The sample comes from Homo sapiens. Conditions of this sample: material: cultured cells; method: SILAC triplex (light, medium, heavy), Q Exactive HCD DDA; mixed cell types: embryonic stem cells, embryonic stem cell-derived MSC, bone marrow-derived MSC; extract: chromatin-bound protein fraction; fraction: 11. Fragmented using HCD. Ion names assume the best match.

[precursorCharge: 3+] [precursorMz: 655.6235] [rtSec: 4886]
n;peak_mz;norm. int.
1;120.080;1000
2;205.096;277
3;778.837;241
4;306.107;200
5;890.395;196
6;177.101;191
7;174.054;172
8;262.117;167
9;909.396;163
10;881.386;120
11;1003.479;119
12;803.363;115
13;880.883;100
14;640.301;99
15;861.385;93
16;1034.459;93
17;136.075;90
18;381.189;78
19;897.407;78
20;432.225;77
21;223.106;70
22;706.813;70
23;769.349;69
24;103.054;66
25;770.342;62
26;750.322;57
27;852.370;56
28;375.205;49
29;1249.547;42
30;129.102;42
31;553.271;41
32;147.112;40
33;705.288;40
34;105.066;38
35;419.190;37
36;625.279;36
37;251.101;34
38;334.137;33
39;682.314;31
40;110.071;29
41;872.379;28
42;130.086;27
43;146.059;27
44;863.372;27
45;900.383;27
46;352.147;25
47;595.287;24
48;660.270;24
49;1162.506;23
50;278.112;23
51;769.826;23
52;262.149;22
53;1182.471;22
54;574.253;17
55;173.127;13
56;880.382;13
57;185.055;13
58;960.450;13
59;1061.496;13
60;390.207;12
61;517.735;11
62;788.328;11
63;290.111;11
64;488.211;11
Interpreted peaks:
| m/z | ion |
|---|---|
| 110.071 | imm. H |
| 120.080 | imm. F |
| 129.102 | y1-H2O |
| 130.086 | y1-NH3 |
| 136.075 | imm. Y |
| 147.112 | y1 |
| 177.101 | a2 |
| 205.096 | b2 |
| 223.106 | int(SY-CO) |
| 251.101 | int(SY) |
| 262.117 | b3 |
| 375.205 | y3 |
| 432.225 | y4 |
| 517.735 | y9++ |
| 595.287 | y5 |
| 625.279 | y11++ |
| 682.314 | y6 |
| 706.813 | y12++ |
| 750.322 | y13++ |
| 769.349 | y7 |
| 769.826 | y14-H2O++ |
| 778.837 | y14++ |
| 852.370 | y15++ |
| 872.379 | y16-NH3++ |
| 880.382 | y8-NH3 |
| 880.883 | y16++ |
| 881.386 | y16++ isotope |
| 897.407 | y8 |
| 900.383 | y17-H2O++ |
| 909.396 | y17++ |
| 1034.459 | y9 |
| 1249.547 | y11 |
Sequence: FGGFGSYSQHQSSYGPMK
P(correct): 99%
Molecular formula: C88H121N23O27S | Monoisotopic mass: 1963.8523 Da | Precursor mass error: -1.8 ppm | Share of listed intensity explained: 67% | Bonds covered: 15 of 17 | Protein: Heterogeneous nuclear ribonucleoprotein A0 (HNRNPA0, Q13151) | Protein's organism: Homo sapiens | Observed mass: 1963.849 Da | Residues whose order the peaks leave open: S8-Q9, P16-M17